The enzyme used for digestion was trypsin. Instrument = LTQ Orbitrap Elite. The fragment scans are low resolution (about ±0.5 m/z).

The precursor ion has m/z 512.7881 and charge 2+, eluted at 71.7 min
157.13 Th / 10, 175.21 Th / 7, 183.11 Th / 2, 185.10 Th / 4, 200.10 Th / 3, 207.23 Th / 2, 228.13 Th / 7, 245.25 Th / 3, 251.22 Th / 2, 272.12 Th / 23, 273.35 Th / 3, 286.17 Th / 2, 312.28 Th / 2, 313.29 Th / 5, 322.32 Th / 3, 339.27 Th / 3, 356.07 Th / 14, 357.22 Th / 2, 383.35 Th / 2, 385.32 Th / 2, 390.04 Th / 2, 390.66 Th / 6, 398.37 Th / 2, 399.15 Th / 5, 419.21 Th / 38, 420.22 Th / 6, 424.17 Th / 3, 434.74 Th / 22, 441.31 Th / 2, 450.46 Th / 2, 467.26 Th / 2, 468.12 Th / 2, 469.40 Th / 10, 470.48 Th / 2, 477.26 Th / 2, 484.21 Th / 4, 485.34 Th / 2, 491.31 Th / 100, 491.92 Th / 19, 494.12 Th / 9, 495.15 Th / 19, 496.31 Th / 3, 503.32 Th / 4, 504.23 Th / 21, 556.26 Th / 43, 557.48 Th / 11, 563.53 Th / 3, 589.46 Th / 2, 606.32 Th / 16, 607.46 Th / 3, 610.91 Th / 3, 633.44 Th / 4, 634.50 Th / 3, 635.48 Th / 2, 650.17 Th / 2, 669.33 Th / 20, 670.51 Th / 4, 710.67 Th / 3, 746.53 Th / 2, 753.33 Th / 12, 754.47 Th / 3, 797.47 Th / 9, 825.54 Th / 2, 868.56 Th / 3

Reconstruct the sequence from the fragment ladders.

Precursor: m/z 512.7881; charge: 2+; neutral mass: 1023.562 Da.

y ladder, read from the C-terminal end, beginning with water plus a proton (19.018):
y1 175.21: +156.19 = R
y2 272.12: +96.91 = P
y3 419.21: +147.09 = F
y4 556.26: +137.05 = H
y5 669.33: +113.07 = L/I
y6 797.47: +128.14 = K/Q
y7 868.56: +71.09 = A
Step from the last y ion to MH+: 156.01 = possibly R, or G + V

b series | from N-terminus | start H+ (1.007):
b2 228.13: +227.12 = possibly A + R, or K/Q + V, or L/I + N
b3 356.07: +127.94 = K/Q
b4 469.40: +113.33 = L/I
b5 606.32: +136.92 = H
b6 753.33: +147.01 = F
Mass difference, last b ion to MH+ minus H2O: 253.23 = possibly P + R

Together the steps give [gap 156.01]A(K/Q)LHFPR, with each open stretch written as its mass. L = Leu or Ile.

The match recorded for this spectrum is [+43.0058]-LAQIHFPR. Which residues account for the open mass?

156.01 = [+43.0058]-L (calculated 156.090)
Its calculated mass is 1023.561 Da, and the precursor gives 1023.562.

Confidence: strong, 90%
Peaks accounted for: 157.13 (b1 or y1-H2O); 175.21 (y1); 200.10 (a2); 228.13 (b2); 272.12 (y2); 339.27 (b3-NH3); 356.07 (b3); 357.22 (b3 iso1); 419.21 (y3); 420.22 (y3 iso1); 434.74 (y7++); 441.31 (a4); 469.40 (b4); 470.48 (b4 iso1); 556.26 (y4); 606.32 (b5); 607.46 (b5 iso1); 669.33 (y5); 670.51 (y5 iso1); 753.33 (b6); 754.47 (b6 iso1); 797.47 (y6); 868.56 (y7)